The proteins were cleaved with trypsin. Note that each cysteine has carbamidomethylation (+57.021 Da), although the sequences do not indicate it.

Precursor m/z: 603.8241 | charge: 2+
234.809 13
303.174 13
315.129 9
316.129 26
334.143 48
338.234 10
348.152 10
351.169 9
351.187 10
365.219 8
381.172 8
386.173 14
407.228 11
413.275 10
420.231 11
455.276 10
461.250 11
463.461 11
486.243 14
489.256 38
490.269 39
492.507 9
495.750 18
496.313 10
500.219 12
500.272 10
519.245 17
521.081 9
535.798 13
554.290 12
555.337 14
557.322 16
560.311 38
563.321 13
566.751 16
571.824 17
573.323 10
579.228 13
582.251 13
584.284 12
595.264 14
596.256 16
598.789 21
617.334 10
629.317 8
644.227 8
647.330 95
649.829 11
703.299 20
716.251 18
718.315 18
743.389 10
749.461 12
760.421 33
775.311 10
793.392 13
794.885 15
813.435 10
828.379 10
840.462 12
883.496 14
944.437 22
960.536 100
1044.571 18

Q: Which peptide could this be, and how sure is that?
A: VM[Oxidation]SLLGTIDNK
Confidence in the match: 99%

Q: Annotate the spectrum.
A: 316.129 b3-H2O; 334.143 b3; 496.313 b5-CH4SO; 554.290 y10^2; 560.311 b5; 571.824 parent-CH4SO^2; 617.334 b6; 647.330 y6; 743.389 y7-NH3; 760.421 y7; 960.536 y9

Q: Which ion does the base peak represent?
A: m/z 960.536, ion y9, the last 9 residues (SLLGTIDNK), charge 1+.

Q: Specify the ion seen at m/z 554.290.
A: The peak at m/z 554.290 is assigned to y10^2, which represents the last 10 residues (MSLLGTIDNK), charge 2+.